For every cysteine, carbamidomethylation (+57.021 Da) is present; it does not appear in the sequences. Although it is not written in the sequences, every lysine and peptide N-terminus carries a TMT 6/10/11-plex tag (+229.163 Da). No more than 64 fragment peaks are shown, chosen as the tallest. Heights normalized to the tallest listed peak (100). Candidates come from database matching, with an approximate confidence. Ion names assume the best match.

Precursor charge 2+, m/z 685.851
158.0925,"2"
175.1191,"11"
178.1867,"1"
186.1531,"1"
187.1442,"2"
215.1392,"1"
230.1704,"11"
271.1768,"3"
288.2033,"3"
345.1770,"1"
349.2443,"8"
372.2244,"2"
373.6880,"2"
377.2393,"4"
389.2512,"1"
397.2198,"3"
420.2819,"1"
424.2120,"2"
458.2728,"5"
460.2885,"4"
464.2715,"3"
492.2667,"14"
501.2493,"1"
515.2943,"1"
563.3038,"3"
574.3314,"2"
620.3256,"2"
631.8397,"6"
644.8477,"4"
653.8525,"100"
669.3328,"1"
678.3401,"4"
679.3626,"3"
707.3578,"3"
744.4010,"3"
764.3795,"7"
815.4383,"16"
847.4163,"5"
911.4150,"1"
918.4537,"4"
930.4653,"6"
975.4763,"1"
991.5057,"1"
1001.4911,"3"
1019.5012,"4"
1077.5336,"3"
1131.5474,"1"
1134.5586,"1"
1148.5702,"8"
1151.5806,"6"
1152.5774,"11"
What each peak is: 653.85 p-CH4SO++; 815.44 y(9)-CH4SO; 492.27 b(2); 175.12 y(1); 230.17 intact tag; 349.24 a(1); 764.38 b(6); 930.47 y(10)-CH4SO; 847.42 b(7)-CH4SO; 918.45 b(8)-CH4SO; 377.24 b(1); 460.29 y(4); 1019.50 b(9)-CH4SO; 288.20 y(2); 464.27 a(2); 744.40 y(8)-CH4SO; 679.36 a(5); 563.30 b(3); 271.18 y(2)-NH3; 707.36 b(5); 620.33 b(4); 372.22 y(3)-NH3; 158.09 y(1)-NH3; 389.25 y(3); 911.42 b(7)
Peptide: FDAGSGM[Oxidation]ATIR
Reliability: 0.99
Also possible: none found
Chemical formula: C55[13C]4H96N15[15N]O19S | Matched intensity: 75% | Source protein: Basement membrane-specific heparan sulfate proteoglycan core protein (HSPG2, P98160) | Position in protein: 3737-3747 | Organism: Homo sapiens

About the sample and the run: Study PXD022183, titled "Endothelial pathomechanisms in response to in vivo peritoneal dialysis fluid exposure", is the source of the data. The sample under study is from Homo sapiens. The digestion used trypsin. Instrument: Q Exactive (fragmentation by HCD).